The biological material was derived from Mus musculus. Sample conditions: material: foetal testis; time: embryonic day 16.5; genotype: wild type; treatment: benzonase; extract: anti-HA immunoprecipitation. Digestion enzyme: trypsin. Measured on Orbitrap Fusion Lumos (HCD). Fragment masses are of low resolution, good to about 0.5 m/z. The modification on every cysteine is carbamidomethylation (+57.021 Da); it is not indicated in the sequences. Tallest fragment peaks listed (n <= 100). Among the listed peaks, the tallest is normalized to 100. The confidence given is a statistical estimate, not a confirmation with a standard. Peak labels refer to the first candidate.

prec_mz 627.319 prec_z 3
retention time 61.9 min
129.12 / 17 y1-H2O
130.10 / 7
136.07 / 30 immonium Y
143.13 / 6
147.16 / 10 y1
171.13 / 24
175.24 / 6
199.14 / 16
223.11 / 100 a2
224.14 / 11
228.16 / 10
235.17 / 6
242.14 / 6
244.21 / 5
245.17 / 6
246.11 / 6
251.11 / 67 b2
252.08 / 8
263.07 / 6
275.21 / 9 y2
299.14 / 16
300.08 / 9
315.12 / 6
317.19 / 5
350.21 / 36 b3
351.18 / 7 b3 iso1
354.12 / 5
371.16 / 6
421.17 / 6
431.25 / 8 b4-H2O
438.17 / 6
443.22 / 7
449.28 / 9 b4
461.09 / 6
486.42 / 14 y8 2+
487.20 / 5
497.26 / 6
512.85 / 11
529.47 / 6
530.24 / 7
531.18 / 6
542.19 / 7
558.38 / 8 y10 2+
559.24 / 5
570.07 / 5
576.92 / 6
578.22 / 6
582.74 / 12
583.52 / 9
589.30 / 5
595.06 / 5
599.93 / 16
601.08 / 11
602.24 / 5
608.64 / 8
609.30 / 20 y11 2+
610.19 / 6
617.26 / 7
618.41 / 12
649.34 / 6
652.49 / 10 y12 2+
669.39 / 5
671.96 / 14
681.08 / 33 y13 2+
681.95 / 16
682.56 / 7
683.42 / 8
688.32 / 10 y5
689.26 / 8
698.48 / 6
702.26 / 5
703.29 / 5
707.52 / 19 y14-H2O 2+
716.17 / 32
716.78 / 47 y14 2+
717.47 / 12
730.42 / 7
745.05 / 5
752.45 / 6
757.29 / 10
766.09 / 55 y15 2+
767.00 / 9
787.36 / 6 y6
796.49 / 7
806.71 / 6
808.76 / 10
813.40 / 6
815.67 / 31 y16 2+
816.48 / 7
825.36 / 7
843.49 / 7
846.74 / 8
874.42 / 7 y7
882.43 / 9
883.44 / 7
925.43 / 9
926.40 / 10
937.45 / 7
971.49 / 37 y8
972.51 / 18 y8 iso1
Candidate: SYVVAGSTGSPSVSYYKK (prob. 99%)
Bond coverage: 13 of 17 | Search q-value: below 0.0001 | Protein match: Phosphoinositide 3-kinase regulatory subunit 4 (Pik3r4, Q8VD65) | Protein positions: 1276-1293 | Taxon: Mus musculus | Observed mass: 1878.935 Da | Residues whose order the peaks leave open: S1-Y2, G9-S10, S14-Y16